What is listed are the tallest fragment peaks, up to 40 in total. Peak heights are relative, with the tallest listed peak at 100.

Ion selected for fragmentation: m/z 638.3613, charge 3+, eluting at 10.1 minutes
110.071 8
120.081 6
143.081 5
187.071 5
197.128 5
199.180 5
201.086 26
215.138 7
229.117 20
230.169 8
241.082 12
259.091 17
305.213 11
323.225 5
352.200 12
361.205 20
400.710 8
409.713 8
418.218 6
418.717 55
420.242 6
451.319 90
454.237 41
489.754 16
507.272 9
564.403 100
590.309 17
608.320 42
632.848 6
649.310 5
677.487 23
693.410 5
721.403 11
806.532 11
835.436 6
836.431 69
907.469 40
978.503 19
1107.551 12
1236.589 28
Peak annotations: y2 = 564.40, y1 = 451.32, b5 = 836.43, b3 = 608.32, b6 = 907.47, b9 = 1236.59, AE internal = 201.09, y3 = 677.49, LD internal = 229.12, b7 = 978.50, EE internal = 259.09, b3-H2O = 590.31, b8 = 1107.55, EE-H2O internal = 241.08, b4 = 721.40, tag ion = 305.21, y4 = 806.53, b2 = 507.27, TL internal = 215.14, b1 = 420.24, a4 = 693.41, TL-H2O internal = 197.13, DA internal = 187.07, AA internal = 143.08
Possible peptides:
1. [TMTpro]-DSTLDAAEEIIK[TMTpro] (secure)
Mods: a TMTpro tag on the N-terminus and a TMTpro tag on K12 | Monoisotopic mass: 1912.0650 Da | Precursor error: -1.5 ppm | Intensity explained: 73% | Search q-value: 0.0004 | Organism: Homo sapiens | Precursor neutral mass: 1912.062 Da

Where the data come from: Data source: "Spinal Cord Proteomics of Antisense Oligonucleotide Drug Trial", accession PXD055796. The sample was taken from Homo sapiens. Urea lysis, LysC/trypsin digestion, HLB desalting, TMT labelling with a pooled internal standard per batch, high-pH reversed-phase offline fractionation, nano C18 180-min gradient, data-dependent HCD MS/MS on Orbitrap Astral. Conditions of this sample: run type: fraction series; material: spinal cord tissue; extract: high-pH reversed-phase peptide fraction; fraction: 49. The digest was prepared with trypsin. Recorded with HCD fragmentation (instrument: Orbitrap Astral).